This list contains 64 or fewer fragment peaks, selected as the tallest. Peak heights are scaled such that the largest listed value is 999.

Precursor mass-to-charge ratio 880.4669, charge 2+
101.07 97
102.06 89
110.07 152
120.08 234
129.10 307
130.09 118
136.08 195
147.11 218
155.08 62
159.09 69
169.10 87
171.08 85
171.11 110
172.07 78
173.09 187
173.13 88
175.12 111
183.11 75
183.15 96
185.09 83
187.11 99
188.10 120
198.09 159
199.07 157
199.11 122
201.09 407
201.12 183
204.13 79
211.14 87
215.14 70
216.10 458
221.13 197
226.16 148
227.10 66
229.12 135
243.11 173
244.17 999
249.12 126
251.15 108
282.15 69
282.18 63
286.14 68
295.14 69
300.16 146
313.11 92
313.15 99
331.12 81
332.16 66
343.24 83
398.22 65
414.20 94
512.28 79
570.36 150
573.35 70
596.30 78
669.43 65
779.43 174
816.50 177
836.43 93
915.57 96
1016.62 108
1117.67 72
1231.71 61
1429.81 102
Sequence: NTDPTNTTVFVGGLVPK
Chance of being right: 0.99
Mods: none
Mass error: +2.3 ppm
Matched intensity: 55%
Bond coverage: 12 of 16
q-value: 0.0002
From protein: Negative growth regulatory protein NGR1 (NGR1, P32831)
Measured neutral mass: 1758.919 Da
Order taken from the database: N1-T2, P4-T5, G12-L14
Fragment assignments: 147.11 y1 +K | 244.17 y2 +P | 343.24 y3 +V | 570.36 y6 +GGL | 669.43 y7 +V | 816.50 y8 +F | 915.57 y9 +V | 1016.62 y10 +T | 1117.67 y11 +T | 1231.71 y12 +N | 1429.81 y14 +PT | 216.10 b2 +NT | 331.12 b3 +D | 129.10 y1-H2O | 130.09 y1-NH3 | 226.16 y2-H2O | 198.09 b2-H2O | 199.07 b2-NH3 | 313.11 b3-H2O | 188.10 a2 | 171.11 internal GL | 173.13 internal TV-CO | 183.11 internal TV-H2O | 199.11 internal PT | 201.12 internal TV | 295.14 internal PTN-H2O | 313.15 internal PTN | 414.20 internal PTNT | 120.08 imm F

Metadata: Sample: Saccharomyces cerevisiae. Sample details: material: affinity-purified protein complexes from cell lysate; medium: YPD rich medium; time: grown to OD600 1.0; extract: anti-FLAG or IgG bead affinity purification, on-bead trypsin digest. Proteins were subjected to digestion with trypsin. Fragmentation: HCD; instrument: Q Exactive HF.